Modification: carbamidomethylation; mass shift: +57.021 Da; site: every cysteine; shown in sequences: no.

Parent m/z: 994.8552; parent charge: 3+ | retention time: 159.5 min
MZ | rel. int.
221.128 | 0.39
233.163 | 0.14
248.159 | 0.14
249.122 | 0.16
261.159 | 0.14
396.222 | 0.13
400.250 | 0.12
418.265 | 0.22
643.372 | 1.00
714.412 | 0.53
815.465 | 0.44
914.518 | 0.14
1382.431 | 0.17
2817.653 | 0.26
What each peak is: 248.159 -> y2 | 418.265 -> y4 | 643.372 -> y6 | 714.412 -> y7 | 815.465 -> y8 | 914.518 -> y9 | 249.122 -> b2 | 400.250 -> y4-H2O | 221.128 -> a2 | 233.163 -> int FL-CO | 261.159 -> int FL | 396.222 -> int PQGL
Candidate: TFLDGNPSEIITIFIEDYVTAPQGLTK, highly likely
Chemical formula: C137H212N30O44
Calculated mass: 2981.5274 Da
Error: +5.5 ppm
Explained intensity: 89%
Bonds covered: 7 of 26
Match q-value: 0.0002
Precursor neutral mass: 2981.544 Da

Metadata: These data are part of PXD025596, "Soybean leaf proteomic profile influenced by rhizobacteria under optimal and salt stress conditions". The origin of the sample is Glycine max. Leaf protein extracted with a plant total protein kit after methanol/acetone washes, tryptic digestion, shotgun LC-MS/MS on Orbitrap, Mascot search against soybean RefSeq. Conditions of this sample: material: leaf; setting: growth chamber, vermiculite; time: 28 days after planting. Digestion of the proteins employed trypsin. Instrument: Q Exactive HF.